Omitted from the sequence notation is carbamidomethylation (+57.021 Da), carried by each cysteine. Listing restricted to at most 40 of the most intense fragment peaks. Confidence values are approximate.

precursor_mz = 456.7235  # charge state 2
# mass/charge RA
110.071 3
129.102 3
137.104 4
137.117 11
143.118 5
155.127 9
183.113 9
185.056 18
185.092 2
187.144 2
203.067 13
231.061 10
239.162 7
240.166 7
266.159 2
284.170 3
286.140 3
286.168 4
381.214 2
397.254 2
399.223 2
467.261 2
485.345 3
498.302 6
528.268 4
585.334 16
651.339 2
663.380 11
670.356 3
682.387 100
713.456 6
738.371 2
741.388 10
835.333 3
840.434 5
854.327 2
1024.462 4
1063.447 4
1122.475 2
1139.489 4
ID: DDPSTIEK(+8.01) (confidence 99%)
Modified residues: a heavy SILAC label on K8; Calculated monoisotopic mass: 911.4327 Da; Mass error: -0.3 ppm; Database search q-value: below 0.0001; Protein match: Cell division control protein 42 homolog (CDC42, P60953); Location: 121-128; Precursor neutral mass: 911.432 Da; Residues whose order the peaks leave open: none
Peak labels: 682.387 y6; 585.334 y5; 203.067 a2; 137.117 y1-18; 231.061 b2; 155.127 y1; 498.302 y4; 528.268 int. PSTIE; 286.140 int. PST; 284.170 y2; 185.092 int. PS; 397.254 y3; 266.159 y2-18; 399.223 int. PSTI

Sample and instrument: The sample comes from Homo sapiens. Experimental condition: strain: Jurkat T cells with heavy-labelled Raji B cells; material: PD-1-OST affinity-purified complexes from cell lysate; extract: Strep-Tactin affinity purification. The protease here was trypsin. MS used: Orbitrap Fusion Lumos. The software merged each recognised isotope cluster into one peak at charge 1.